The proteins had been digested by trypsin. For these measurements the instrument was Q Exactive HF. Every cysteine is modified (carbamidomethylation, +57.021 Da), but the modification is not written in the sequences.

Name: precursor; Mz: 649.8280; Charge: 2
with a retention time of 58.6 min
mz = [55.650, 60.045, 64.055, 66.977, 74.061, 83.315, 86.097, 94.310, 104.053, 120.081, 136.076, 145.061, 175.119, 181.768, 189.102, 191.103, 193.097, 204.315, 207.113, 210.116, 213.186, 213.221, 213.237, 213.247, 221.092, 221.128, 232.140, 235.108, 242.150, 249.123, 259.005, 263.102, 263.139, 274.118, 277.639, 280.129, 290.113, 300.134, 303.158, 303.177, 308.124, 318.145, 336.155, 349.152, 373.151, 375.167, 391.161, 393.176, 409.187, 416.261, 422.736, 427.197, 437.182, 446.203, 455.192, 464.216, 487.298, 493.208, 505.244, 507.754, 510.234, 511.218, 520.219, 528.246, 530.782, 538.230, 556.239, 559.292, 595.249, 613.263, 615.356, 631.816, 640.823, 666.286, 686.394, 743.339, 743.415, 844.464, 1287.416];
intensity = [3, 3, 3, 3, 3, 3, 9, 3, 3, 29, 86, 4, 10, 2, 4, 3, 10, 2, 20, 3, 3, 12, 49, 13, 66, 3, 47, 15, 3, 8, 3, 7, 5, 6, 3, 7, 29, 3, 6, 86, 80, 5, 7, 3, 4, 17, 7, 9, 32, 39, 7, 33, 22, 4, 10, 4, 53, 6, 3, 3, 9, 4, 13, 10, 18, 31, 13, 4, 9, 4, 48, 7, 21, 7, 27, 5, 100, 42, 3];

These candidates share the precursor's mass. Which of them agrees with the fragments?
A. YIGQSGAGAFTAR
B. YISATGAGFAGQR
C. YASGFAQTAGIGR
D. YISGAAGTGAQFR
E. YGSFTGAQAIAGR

Candidate E.

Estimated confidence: 0.98
Fragment ions: 60.045 [imm S]; 74.061 [imm T]; 86.097 [imm L/I]; 120.081 [imm F]; 136.076 [imm Y]; 145.061 [int GS]; 175.119 [y1]; 193.097 [a2]; 207.113 [int SF-CO]; 221.092 [b2]; 221.128 [int FT-CO]; 232.140 [y2]; 235.108 [int SF]; 242.150 [int IAG]; 249.123 [int FT]; 280.129 [a3]; 290.113 [b3-H2O]; 303.177 [y3]; 308.124 [b3]; 318.145 [int SFT-H2O]; 336.155 [int SFT]; 393.176 [int GSFT]; 416.261 [y4]; 422.736 [y9++]; 427.197 [a4]; 437.182 [b4-H2O]; 455.192 [b4]; 487.298 [y5]; 528.246 [a5]; 530.782 [y11-H2O++]; 538.230 [b5-H2O]; 556.239 [b5]; 559.292 [y12-H2O++]; 595.249 [b6-H2O]; 613.263 [b6]; 615.356 [y6]; 640.823 [precursor-H2O++]; 666.286 [b7-H2O]; 686.394 [y7]; 743.415 [y8]; 844.464 [y9]